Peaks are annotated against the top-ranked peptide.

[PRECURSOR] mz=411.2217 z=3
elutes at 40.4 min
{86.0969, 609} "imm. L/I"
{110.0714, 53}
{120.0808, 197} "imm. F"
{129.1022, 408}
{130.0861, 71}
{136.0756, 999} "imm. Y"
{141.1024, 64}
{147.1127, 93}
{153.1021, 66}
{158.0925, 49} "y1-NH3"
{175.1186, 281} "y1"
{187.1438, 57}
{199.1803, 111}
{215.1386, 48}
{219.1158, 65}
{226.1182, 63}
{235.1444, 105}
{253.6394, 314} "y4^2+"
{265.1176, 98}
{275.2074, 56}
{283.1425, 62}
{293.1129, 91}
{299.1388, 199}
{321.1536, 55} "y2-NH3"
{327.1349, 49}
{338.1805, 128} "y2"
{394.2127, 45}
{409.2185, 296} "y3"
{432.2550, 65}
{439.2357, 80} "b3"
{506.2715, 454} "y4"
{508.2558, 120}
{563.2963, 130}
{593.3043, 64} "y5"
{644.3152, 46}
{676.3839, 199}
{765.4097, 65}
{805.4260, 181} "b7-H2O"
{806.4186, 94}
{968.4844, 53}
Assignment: KYFLSSPAYR
Assignment confidence: firm
Modifications: none
Molecular formula: C59H86N14O15
Theoretical neutral mass: 1230.6397 Da
Backbone bonds with an ion: 6 of 9
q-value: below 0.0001
Taxon: Dreissena polymorpha
Measured neutral mass: 1230.643 Da
Residues whose order the peaks leave open: K1-F3, L4-S5

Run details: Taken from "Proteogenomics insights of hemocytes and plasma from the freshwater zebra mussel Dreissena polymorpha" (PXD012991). The sample analysed here came from Dreissena polymorpha. Peptides were generated by digestion with trypsin. MS used: Q Exactive.